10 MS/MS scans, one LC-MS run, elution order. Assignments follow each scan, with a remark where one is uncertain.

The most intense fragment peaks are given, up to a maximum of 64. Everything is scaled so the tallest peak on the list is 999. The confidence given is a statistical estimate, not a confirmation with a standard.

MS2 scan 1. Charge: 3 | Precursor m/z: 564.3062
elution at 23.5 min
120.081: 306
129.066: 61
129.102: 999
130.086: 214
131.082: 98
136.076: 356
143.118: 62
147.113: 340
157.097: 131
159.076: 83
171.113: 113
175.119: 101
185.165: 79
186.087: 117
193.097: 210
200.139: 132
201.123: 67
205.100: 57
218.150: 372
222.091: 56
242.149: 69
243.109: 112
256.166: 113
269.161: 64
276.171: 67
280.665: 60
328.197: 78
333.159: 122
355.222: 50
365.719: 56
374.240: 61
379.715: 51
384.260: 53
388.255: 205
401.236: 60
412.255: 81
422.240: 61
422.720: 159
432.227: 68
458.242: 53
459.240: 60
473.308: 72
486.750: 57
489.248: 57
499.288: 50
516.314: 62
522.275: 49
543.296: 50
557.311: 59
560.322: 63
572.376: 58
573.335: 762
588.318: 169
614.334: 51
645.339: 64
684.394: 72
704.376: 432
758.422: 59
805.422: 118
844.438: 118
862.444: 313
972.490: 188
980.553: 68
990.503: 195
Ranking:
  [Carbamidomethyl]-M[Oxidation]KVGVIGAGTMGQGIAK | weak, 60%
  M[Oxidation]K[Carbamidomethyl]VGVIGAGTMGQGIAK | very weak, 10%
  none of these | very weak, 30%
The peaks do not settle the modification site.
Assigned peaks, assuming the first:
int GA	129.066
y1-H2O+	129.102
y1-NH3+	130.086
int GT-CO	131.082
int IG-CO	143.118
y1+	147.113
int VG	157.097
int GT	159.076
int IG	171.113
int GQ	186.087
y2-H2O+	200.139
y2-NH3+	201.123
y2+	218.150
int IGA	242.149
int GQG	243.109
int VGV	256.166
b2-CH4SO+	269.161
b2+	333.159
b7++	379.715
int KVGV	384.260
y4+	388.255
y9-H2O++	422.720
b3+	432.227
y10-H2O++	458.242
y11-H2O++	486.750
b4+	489.248
y5-NH3+	499.288
y5+	516.314
y12-H2O++	543.296
a5+	560.322
y6+	573.335
b5+	588.318
y7+	704.376
b7+	758.422
y8+	805.422
y9-H2O+	844.438
y9+	862.444
y11-H2O+	972.490
y11+	990.503

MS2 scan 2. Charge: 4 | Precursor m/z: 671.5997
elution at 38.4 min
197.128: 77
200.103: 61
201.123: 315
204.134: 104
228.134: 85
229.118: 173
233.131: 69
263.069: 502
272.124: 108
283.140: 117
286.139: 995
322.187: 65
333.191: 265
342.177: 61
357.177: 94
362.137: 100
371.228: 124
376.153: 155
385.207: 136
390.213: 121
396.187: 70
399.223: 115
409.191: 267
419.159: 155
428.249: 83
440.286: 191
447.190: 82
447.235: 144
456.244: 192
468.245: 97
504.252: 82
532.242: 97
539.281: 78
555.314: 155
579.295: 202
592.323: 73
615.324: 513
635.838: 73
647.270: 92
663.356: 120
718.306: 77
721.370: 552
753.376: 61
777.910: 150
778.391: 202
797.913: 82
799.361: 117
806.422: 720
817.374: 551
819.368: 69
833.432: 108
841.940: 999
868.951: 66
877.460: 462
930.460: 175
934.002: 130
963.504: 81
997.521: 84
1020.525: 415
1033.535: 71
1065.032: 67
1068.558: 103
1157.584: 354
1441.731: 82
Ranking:
  VADLGVDM[Oxidation]LAAGIGNIHGK[Carbamidomethyl]YPANWK | strong, 85%
  none of these | very weak, 15%
Assigned peaks:
int AAG	200.103
int DL-CO	201.123
int NI	228.134
int DL	229.118
int DM[Oxidation]	263.069
int GVD	272.124
int PAN	283.140
b3+	286.139
y2+	333.191
int GIGN	342.177
int ADLG	357.177
int VDM[Oxidation]	362.137
a4+	371.228
int DM[Oxidation]L	376.153
int DLGV	385.207
b4+	399.223
int GVDM[Oxidation]	419.159
a5+	428.249
int DM[Oxidation]LA	447.190
y3+	447.235
b5+	456.244
b6+	555.314
y9++	579.295
y5+	615.324
y10++	635.838
y12++	721.370
b8-CH4SO+	753.376
y13++	777.910
y6+	778.391
y14-NH3++	797.913
b8-H2O+	799.361
y14++	806.422
b8+	817.374
y15-NH3++	833.432
y15++	841.940
y16-NH3++	868.951
y16++	877.460
b9+	930.460
y17++	934.002
y7+	963.504
y8+	1020.525
y19++	1065.032
y9+	1157.584
y12+	1441.731

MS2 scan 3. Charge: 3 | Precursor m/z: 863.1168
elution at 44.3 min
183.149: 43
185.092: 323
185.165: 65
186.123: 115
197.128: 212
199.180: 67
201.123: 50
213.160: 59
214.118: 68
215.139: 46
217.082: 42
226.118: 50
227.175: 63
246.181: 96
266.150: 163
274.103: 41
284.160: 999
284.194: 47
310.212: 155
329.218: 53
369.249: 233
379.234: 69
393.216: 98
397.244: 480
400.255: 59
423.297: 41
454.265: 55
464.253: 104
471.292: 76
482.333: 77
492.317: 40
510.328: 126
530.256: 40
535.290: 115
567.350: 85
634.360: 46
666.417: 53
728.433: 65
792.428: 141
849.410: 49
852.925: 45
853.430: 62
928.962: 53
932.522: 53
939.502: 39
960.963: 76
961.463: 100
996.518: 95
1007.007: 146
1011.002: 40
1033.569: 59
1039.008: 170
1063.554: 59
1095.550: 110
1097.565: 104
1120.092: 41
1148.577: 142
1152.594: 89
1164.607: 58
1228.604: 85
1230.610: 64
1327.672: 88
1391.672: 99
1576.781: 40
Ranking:
  SPVILGVSEGAGKYMTGFGTVAAM[Oxidation]VK via the M+1 peak | very strong, 99%
Assigned peaks:
b2+	185.092
int VI-CO	185.165
int GK	186.123
int PV	197.128
int IL-CO	199.180
int TV	201.123
int VI	213.160
int SE	217.082
int IL	227.175
y2+	246.181
b3-H2O+	266.150
int SEG	274.103
b3+	284.160
int PVI	310.212
y3-CH4SO+	329.218
a4+	369.249
b4-H2O+	379.234
y3+	393.216
b4+	397.244
y4-CH4SO+	400.255
int PVIL	423.297
y4+	464.253
y5-CH4SO+	471.292
a5+	482.333
b5-H2O+	492.317
b5+	510.328
y5+	535.290
b6+	567.350
y6+	634.360
b7+	666.417
y8-CH4SO+	728.433
y8+	792.428
y17++	852.925
y17++ isotope	853.430
y19-CH4SO++	928.962
y10-CH4SO+	932.522
y19++	960.963
y19++ isotope	961.463
y10+	996.518
y21-CH4SO++	1007.007
y11-CH4SO+	1033.569
y21++	1039.008
y22-CH4SO++	1063.554
y22++	1095.550
y11+	1097.565
y12-CH4SO+	1164.607
y12+	1228.604
y13-CH4SO+	1327.672
y13+	1391.672
y15+	1576.781

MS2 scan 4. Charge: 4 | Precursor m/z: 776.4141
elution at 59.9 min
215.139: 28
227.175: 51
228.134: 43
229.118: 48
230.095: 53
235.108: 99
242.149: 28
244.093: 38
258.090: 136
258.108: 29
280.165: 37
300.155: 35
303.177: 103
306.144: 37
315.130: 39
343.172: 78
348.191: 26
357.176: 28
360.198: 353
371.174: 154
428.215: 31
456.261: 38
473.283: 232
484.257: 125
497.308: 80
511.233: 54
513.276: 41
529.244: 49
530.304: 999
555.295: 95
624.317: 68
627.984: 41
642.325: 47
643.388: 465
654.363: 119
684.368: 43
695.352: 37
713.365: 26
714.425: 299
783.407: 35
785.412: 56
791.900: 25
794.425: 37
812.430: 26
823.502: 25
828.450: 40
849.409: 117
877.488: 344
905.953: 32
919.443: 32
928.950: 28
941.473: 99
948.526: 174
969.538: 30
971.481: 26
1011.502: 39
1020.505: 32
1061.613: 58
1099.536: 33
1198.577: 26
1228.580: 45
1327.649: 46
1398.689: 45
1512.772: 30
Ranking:
  GTPC[Carbamidomethyl]LIAVEQDATGKAQDLALAYALGIGGAR via the M+2 peak | strong, 90%
Assigned peaks:
int LI	227.175
a3+	228.134
int VE	229.118
int PC[Carbamidomethyl]-CO	230.095
int AY	235.108
int ALG	242.149
int QD	244.093
int PC[Carbamidomethyl]	258.090
int EQ	258.108
int AVE	300.155
y3+	303.177
int AYA	306.144
int QDA	315.130
y4-NH3+	343.172
int LAY	348.191
int VEQ	357.176
y4+	360.198
int PC[Carbamidomethyl]L	371.174
int AVEQ	428.215
y5-NH3+	456.261
y5+	473.283
int PC[Carbamidomethyl]LI	484.257
b5-H2O+	511.233
y6-NH3+	513.276
b5+	529.244
y6+	530.304
int PC[Carbamidomethyl]LIA	555.295
b6-H2O+	624.317
b6+	642.325
y7+	643.388
int PC[Carbamidomethyl]LIAV	654.363
b7-H2O+	695.352
b7+	713.365
y8+	714.425
b8-H2O+	794.425
b8+	812.430
y9+	877.488
b18-H2O++	919.443
b9+	941.473
y10+	948.526
b20-H2O++	1011.502
b20++	1020.505
y11+	1061.613

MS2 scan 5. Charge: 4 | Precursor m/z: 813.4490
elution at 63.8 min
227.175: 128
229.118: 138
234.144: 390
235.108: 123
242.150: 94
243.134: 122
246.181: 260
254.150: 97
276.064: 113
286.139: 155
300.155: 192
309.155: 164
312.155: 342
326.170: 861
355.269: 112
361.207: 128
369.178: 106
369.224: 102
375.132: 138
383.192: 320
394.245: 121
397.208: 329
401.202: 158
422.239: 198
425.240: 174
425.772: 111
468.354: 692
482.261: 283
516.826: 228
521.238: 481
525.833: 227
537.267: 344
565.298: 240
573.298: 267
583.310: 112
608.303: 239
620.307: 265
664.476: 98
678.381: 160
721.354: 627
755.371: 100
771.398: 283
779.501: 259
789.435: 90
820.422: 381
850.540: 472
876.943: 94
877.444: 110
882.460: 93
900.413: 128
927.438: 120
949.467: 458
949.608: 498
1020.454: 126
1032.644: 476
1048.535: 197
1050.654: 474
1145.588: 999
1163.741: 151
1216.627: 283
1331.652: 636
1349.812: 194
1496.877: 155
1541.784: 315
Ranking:
  KLLLPVDAVTIADFPNPIDAPVEVTVC[Carbamidomethyl]DVK via the M+2 peak | very strong, 98%
Assigned peaks:
int LL	227.175
int ID	229.118
y2+	246.181
int C[Carbamidomethyl]D	276.064
int VDA	286.139
int IAD	300.155
int PNP	309.155
int PVD	312.155
int PID	326.170
b3+	355.269
y3+	361.207
int VC[Carbamidomethyl]D	375.132
int PVDA	383.192
int PIDA	397.208
int TIAD	401.202
int PNPI	422.239
int LPVD	425.240
b8++	425.772
b4+	468.354
int PVDAV	482.261
b10-H2O++	516.826
y4+	521.238
b10++	525.833
int PNPID	537.267
y10++	573.298
int PVDAVT	583.310
int PNPIDA	608.303
y5+	620.307
b6+	664.476
y6+	721.354
y14++	771.398
b7+	779.501
y7+	820.422
b8+	850.540
y16++	876.943
y16++ isotope	877.444
y8+	949.467
b9+	949.608
b10-H2O+	1032.644
y9+	1048.535
b10+	1050.654
y10+	1145.588
b11+	1163.741
y11+	1216.627
y12+	1331.652
b13+	1349.812
b14+	1496.877
y14+	1541.784

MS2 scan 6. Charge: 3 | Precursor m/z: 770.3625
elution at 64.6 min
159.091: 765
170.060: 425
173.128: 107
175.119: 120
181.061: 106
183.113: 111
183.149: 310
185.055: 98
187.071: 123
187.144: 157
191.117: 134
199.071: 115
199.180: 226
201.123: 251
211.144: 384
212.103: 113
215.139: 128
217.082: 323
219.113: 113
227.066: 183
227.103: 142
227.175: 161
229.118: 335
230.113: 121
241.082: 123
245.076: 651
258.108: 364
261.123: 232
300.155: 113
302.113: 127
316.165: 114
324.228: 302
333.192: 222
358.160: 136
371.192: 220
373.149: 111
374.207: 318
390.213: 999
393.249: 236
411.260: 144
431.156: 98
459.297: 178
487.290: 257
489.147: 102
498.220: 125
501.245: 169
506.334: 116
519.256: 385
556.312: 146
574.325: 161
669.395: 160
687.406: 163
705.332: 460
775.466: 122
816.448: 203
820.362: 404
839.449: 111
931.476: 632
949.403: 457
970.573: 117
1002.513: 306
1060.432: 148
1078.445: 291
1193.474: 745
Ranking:
  YPIISIEDALDEEDWEGWK via the M+1 peak | very strong, 99%
Assigned peaks:
imm. W	159.091
int IS-CO	173.128
int IS-H2O	183.113
int PI-CO	183.149
int DA	187.071
int II-CO	199.180
int IS	201.123
int PI	211.144
int ED-CO	217.082
int ED-H2O	227.066
int II	227.175
int LD	229.118
int ED	245.076
b2+	261.123
int DAL	300.155
int DW	302.113
y2-NH3+	316.165
int PII	324.228
y2+	333.192
int IED	358.160
int WEG	373.149
b3+	374.207
y3+	390.213
int PIIS	411.260
int EDW	431.156
a4+	459.297
b4+	487.290
int DEED	489.147
y4-H2O+	501.245
y4+	519.256
b5-H2O+	556.312
b5+	574.325
b6-H2O+	669.395
b6+	687.406
y5+	705.332
b7+	816.448
y6+	820.362
b8+	931.476
y7+	949.403
b9+	1002.513
y8-H2O+	1060.432
y8+	1078.445
y9+	1193.474

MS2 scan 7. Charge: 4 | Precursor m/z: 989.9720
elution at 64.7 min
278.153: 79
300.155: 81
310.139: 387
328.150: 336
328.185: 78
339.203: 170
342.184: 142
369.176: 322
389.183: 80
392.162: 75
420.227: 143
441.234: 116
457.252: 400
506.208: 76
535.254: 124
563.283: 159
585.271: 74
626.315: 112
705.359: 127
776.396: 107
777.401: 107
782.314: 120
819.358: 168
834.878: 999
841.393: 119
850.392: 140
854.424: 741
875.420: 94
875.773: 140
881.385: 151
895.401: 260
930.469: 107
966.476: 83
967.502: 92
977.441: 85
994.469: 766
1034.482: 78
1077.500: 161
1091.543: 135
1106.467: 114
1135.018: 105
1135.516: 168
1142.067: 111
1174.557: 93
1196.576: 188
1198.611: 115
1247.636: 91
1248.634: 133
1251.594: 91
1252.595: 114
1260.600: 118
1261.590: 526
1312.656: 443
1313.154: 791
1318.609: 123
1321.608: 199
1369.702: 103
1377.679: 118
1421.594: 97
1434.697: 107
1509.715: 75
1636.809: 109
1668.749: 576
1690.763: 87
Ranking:
  IPM[Oxidation]FNFEVPTELPGVDSGILDPRDTYADASEWETK via the M+1 peak | strong, 90%
Assigned peaks:
int PTE-H2O	310.139
int PTE	328.150
int PGVD	369.176
int PM[Oxidation]F	392.162
int PTEL	441.234
int PM[Oxidation]FN	506.208
y4+	563.283
int PM[Oxidation]FNFE	782.314
y14++	834.878
y23+++	841.393
y7+	850.392
b7+	895.401
b8-CH4SO+	930.469
a8+	966.476
b8-NH3+	977.441
b8+	994.469
y19++	1077.500
y20++	1135.018
y20++ isotope	1135.516
b10-H2O+	1174.557
y23++	1261.590
b11+	1321.608
b12+	1434.697
y14+	1668.749

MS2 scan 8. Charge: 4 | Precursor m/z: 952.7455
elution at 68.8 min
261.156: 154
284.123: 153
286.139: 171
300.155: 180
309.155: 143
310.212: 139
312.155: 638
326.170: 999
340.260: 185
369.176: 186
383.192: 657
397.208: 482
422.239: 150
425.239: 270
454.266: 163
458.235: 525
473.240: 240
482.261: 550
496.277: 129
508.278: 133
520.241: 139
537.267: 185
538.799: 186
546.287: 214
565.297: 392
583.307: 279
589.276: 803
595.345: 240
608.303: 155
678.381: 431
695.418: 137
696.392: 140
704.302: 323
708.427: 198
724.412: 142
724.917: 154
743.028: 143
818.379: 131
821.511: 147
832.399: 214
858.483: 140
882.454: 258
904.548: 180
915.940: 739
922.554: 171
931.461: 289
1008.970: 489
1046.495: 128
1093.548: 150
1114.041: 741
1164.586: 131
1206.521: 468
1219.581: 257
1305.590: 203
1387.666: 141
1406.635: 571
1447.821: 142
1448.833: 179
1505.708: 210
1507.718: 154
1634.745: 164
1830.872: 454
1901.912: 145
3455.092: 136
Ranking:
  LLLPVDAVTIADFPNPIDAPVEVTVC[Carbamidomethyl]DVKDMPADR via the M+2 peak | very strong, 98%
Assigned peaks:
int DAP	284.123
y5-H2O++	286.139
int IAD	300.155
int PNP	309.155
int LPV	310.212
int PVD	312.155
int PID	326.170
b3+	340.260
int PVDA	383.192
int PIDA	397.208
int PNPI	422.239
int LPVD	425.239
y4+	458.235
int PVDAV	482.261
int PNPID	537.267
int PVDAVT	583.307
y5+	589.276
int PNPIDA	608.303
y6+	704.302
y20+++	743.028
b8+	821.511
y7+	832.399
b9-H2O+	904.548
y16++	915.940
b9+	922.554
y8+	931.461
y18++	1008.970
y9+	1046.495
y20++	1114.041
y10+	1206.521
y22++	1219.581
y11+	1305.590
y12+	1406.635
b14-H2O+	1447.821
b14-H2O+ isotope	1448.833
y13+	1505.708
y14+	1634.745
y16+	1830.872
y17+	1901.912

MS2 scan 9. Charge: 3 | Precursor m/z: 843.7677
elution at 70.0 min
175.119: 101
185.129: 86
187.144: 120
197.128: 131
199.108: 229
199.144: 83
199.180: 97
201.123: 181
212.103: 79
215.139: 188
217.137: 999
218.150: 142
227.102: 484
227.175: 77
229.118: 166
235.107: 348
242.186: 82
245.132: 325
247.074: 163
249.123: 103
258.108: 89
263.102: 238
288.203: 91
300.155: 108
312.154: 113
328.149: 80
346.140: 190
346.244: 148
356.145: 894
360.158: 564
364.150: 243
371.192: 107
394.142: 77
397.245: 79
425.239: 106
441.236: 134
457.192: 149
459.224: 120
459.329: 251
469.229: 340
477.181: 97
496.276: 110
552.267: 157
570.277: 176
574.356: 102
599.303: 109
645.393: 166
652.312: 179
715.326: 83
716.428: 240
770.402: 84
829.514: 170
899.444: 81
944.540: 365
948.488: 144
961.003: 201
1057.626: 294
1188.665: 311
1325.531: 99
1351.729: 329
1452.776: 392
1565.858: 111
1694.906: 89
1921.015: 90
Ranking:
  LMDFTPEEITYMIDLAADLKAK via the M+1 peak | very strong, 99%
Assigned peaks:
int LA	185.129
int IT-CO	187.144
int IT-H2O	197.128
int TP	199.108
y2-NH3+	201.123
int IT	215.139
a2+	217.137
y2+	218.150
int PE	227.102
int ID	229.118
int DF-CO	235.107
int LK	242.186
b2+	245.132
int MD	247.074
int FT	249.123
int AAD	258.108
int DF	263.102
int DLA	300.155
int TPE	328.149
int DFT-H2O	346.140
y3+	346.244
int PEE	356.145
b3+	360.158
int DFT	364.150
int DLAA	371.192
int MDF	394.142
int TPEE	457.192
y4+	459.329
int PEEI	469.229
int PEEIT	570.277
y5+	574.356
y6+	645.393
y7+	716.428
y8+	829.514
y9+	944.540
y17++	961.003
y10+	1057.626
y11+	1188.665
y12+	1351.729
y13+	1452.776
y14+	1565.858
y15+	1694.906

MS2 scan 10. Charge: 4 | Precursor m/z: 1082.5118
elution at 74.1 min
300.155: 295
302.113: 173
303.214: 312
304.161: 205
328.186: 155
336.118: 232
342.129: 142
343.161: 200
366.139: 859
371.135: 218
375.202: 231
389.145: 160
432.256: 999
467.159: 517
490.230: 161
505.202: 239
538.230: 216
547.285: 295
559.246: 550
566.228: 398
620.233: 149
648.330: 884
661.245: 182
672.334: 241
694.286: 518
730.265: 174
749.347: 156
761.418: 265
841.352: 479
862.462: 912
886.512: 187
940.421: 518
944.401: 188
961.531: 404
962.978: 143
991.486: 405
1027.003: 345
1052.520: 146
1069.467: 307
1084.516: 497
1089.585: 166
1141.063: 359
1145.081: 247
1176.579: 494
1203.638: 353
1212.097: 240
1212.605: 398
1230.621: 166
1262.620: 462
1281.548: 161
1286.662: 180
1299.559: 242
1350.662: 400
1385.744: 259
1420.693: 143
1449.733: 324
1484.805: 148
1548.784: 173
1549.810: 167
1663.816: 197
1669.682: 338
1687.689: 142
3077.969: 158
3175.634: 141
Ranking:
  MGYDVQFVETEWDSITAALDAGNFDVVM[Oxidation]NQVTITDERK via the M+3 peak | very strong, 99%
Assigned peaks:
int ALD	300.155
int WD	302.113
y2+	303.214
int GYD	336.118
int DVQ	343.161
int WDS-H2O	371.135
int VQF	375.202
int WDS	389.145
y3+	432.256
b4+	467.159
int DVQF	490.230
a5+	538.230
y4+	547.285
b5+	566.228
y5+	648.330
b6+	694.286
y6+	761.418
b7+	841.352
y7+	862.462
b8+	940.421
y8+	961.531
y16++	962.978
y17++	991.486
y18++	1027.003
y19-CH4SO++	1052.520
b9+	1069.467
y19++	1084.516
y9+	1089.585
y20++	1141.063
y21++	1176.579
y10+	1203.638
y22++	1212.097
y22++ isotope	1212.605
y23-CH4SO++	1230.621
y23++	1262.620
b11-H2O+	1281.548
y11-CH4SO+	1286.662
b11+	1299.559
y11+	1350.662
y12-CH4SO+	1385.744
y12+	1449.733
y13-CH4SO+	1484.805
y14+	1663.816
b14-H2O+	1669.682
b14+	1687.689

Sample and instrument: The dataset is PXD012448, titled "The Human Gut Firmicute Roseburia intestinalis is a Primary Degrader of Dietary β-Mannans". Sample source (organism): Roseburia intestinalis L1-82. The study asks how the gut Firmicute Roseburia intestinalis degrades dietary β-mannans. Cultures grown on YCFA with glucose or acetylated galactoglucomannan (AcGGM) as sole carbon source were compared by label-free proteomics of gel-fractionated proteins. Sample conditions: strain: L1-82; genome: PRJNA30005; medium: YCFA with 0.5% glucose; time: mid-exponential phase. Proteolytic enzyme: trypsin. Instrument: Q Exactive; fragmentation: HCD.